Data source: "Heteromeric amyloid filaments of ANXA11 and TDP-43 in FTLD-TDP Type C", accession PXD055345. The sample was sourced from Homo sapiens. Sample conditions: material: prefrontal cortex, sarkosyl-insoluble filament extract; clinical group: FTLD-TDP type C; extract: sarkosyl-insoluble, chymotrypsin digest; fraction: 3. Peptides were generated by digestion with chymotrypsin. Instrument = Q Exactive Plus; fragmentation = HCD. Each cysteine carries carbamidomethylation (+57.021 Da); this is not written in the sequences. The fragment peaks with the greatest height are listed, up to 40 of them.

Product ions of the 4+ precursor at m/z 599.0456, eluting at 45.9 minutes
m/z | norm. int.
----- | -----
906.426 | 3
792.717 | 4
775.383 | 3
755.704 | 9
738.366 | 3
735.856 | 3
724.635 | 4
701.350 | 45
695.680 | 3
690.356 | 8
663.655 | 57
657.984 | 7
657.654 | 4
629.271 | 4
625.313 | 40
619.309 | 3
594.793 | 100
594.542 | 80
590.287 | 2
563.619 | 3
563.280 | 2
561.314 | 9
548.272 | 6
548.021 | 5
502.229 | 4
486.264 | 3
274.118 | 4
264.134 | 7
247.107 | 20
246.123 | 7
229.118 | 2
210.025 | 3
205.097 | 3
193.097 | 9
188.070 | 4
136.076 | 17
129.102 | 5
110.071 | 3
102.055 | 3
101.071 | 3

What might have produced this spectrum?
{"QYIDGQGRPRTSQSEETRVW": 0.99}

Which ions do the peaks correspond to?
101.07 = a1, 102.06 = E immonium, 136.08 = Y immonium, 205.10 = y1, 229.12 = ID internal, 264.13 = a2, 274.12 = b2-H2O, 486.26 = ETRV internal, 502.23 = b4-H2O, 561.31 = y4, 563.62 = y14+++, 594.54 = p-H2O++++, 594.79 = p-NH3++++, 625.31 = y16+++, 663.66 = y17+++, 690.36 = y5, 701.35 = y18+++, 735.86 = b13-NH3++, 738.37 = y12++, 755.70 = y19+++, 906.43 = y7

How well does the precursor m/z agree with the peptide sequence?
Using the theoretical m/z of 599.0453, one obtains an error of +0.5 ppm.

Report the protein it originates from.
Calcium/calmodulin-dependent protein kinase type II subunit beta (CAMK2B, Q13554), residues 624 to 643 (other genes whose proteins hold it: 1).

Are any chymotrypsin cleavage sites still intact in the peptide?
1, on the C-terminal side of Y2.

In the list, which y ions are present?
y1, y4, y5, y7, y12, y14, y16, y17, y18 and y19.